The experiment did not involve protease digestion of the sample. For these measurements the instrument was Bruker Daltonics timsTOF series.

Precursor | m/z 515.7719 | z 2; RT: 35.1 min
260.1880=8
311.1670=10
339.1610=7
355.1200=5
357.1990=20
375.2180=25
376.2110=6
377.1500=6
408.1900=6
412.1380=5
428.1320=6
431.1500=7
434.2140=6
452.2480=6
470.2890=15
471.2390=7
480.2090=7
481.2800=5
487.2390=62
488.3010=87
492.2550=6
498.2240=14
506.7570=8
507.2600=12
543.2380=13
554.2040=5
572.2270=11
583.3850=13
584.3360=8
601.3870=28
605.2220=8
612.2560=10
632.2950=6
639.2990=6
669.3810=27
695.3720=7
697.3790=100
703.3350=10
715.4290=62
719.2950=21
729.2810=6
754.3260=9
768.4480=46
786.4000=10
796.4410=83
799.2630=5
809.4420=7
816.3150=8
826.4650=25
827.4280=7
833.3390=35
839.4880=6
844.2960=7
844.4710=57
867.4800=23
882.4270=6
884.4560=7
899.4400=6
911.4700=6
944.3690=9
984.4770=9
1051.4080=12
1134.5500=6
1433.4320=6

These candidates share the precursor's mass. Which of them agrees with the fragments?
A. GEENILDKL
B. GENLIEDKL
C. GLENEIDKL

The answer is GEENILDKL, option A. Matched b and y ions by option: 7 for A, 4 for B and 5 for C.

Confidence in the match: high
Identified fragments:
ion	m/z
y3	375.2180
b4-H2O	412.1380
y4-H2O	470.2890
y4	488.3010
parent-NH3²⁺	507.2600
b5	543.2380
y5	601.3870
b6-NH3	639.2990
y6	715.4290
b7-NH3	754.3260
y7-H2O	826.4650
y7	844.4710
b8	899.4400